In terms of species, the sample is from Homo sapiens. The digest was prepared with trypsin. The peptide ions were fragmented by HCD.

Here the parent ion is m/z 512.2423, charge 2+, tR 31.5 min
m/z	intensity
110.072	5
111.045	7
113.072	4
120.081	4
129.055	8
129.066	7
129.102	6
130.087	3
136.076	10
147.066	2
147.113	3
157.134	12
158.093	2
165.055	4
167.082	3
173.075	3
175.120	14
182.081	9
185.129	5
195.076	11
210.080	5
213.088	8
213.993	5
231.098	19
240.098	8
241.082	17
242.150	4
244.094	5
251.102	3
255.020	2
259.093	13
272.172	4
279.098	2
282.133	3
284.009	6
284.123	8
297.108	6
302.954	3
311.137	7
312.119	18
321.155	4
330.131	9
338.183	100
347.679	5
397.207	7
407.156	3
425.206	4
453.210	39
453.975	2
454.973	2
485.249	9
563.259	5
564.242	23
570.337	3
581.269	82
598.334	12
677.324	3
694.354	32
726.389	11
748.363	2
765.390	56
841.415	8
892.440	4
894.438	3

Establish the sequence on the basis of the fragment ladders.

Precursor (2+) at m/z 512.2423: neutral mass 1022.470 Da.

y ladder (C-terminus first), start = water + proton (19.018):
y1 175.120: +156.102 = R
y2 338.183: +163.063 = Y
y3 453.210: +115.027 = D
y4 581.269: +128.059 = Q
y5 694.354: +113.085 = L/I
y6 765.390: +71.036 = A
y7 894.438: +129.048 = maybe E
Spacing between the final y ion and MH+: 129.04 = E

b ladder (N-terminus first), start = proton (1.007):
b2 259.093: +258.086 = maybe E + E
b3 330.131: +71.038 = A

These singly charged ions give only part of the sequence: E(129.048 Da)ALQDYR. L stands for leucine or isoleucine, which have the same mass.

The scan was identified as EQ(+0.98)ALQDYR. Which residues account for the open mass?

Gap 129.048 -> Q(+0.98) (129.043)
Whole peptide: calculated 1022.467 Da, measured 1022.470.

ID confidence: 99%
Peak labels: 338.183 y2, 581.269 y4, 765.390 y6, 453.210 y3, 694.354 y5, 564.242 y4-NH3, 231.098 a2, 312.119 b3-H2O, 241.082 b2-H2O, 175.120 y1, 259.093 b2, 157.134 internal AL-CO, 136.076 immonium Y, 330.131 b3, 244.094 internal QD, 347.679 y5^2, 563.259 y4-H2O, 185.129 internal AL, 425.206 b4-H2O, 242.150 internal LQ, 321.155 y2-NH3, 894.438 y7, 282.133 y4-H2O^2, 407.156 internal QDY, 251.102 internal DY-CO, 677.324 y5-NH3, 748.363 y6-NH3, 158.093 y1-NH3, 279.098 internal DY